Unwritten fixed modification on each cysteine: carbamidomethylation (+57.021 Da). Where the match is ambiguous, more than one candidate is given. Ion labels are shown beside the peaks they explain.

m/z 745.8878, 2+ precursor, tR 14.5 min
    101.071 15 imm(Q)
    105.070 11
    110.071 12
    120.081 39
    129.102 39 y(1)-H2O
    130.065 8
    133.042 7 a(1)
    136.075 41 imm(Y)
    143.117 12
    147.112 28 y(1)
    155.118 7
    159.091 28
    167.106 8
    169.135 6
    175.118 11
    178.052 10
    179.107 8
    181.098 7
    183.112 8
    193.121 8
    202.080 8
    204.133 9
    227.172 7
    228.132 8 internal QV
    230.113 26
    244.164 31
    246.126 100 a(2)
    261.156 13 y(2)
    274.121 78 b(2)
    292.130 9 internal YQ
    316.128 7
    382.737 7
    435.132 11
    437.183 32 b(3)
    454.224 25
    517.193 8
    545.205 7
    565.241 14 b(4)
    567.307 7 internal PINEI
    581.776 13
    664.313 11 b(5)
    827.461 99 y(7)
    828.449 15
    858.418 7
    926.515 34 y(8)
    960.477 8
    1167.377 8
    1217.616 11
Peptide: CLYQVPINEINK
Match confidence: confident, 99%
Not ruled out: n/a
Elemental formula: C66H107N17O20S; Calculated mass: 1489.7599 Da; Share of listed intensity explained: 58%; Backbone bonds with an ion: 6 of 11; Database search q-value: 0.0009; Protein: Ubiquitin domain-containing protein (DDB_G0269462, Q55DZ2)

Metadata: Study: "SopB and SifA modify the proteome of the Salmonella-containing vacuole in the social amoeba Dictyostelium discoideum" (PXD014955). The study covers Dictyostelium discoideum and Salmonella enterica subsp. enterica serovar Typhimurium str. 14028S. Recorded for this sample: fraction: gel slice 2. The proteins had been digested by trypsin. Setup: Q Exactive, HCD.